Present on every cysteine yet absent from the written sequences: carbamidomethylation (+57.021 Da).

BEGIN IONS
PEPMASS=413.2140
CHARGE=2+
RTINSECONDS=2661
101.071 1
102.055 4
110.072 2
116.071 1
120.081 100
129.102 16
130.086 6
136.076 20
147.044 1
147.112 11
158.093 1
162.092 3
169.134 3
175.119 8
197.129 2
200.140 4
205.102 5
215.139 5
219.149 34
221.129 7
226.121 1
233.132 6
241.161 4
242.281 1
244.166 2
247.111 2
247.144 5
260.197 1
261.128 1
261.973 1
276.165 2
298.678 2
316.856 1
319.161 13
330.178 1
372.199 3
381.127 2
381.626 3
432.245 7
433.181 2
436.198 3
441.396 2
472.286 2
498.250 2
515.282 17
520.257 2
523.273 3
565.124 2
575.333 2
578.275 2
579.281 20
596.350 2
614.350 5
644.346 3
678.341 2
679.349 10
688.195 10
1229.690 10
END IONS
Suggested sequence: FVM[Oxidation]LGDK (prob. 0.99)
Modified residues: oxidation on M3
Chemical formula: C37H60N8O11S
Theoretical neutral mass: 824.4102 Da
Precursor mass error: +3.9 ppm
Matched intensity: 62%
Backbone bonds with an ion: 4 of 6
Observed mass: 824.413 Da
Order taken from the database: F1-V2, G5-D6
Matched peaks: imm(F) 120.081 | y1-H2O 129.102 | y1-NH3 130.086 | y1 147.112 | a2 219.149 | M[Oxidation]L-CO internal 233.132 | VM[Oxidation] internal 247.111 | b2 247.144 | M[Oxidation]L internal 261.128 | y3 319.161 | b3-CH4SO 330.178 | y4 432.245 | y5-CH4SO 515.282 | y5 579.281 | y6-CH4SO 614.350

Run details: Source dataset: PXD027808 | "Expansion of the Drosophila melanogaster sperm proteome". The origin of the sample is Drosophila melanogaster. Proteomic analysis of sperm isolated from seminal vesicles of Drosophila melanogaster males to expand the sperm proteome. Sperm came from 7-day-old virgin and mated males, about 300 males pooled per replicate, with two biological replicates per condition planned. Conditions of this sample: strain: w1118; material: sperm from seminal vesicles; time: 7 days old; medium: cornmeal medium. Protease: trypsin. Source instrument: Q Exactive.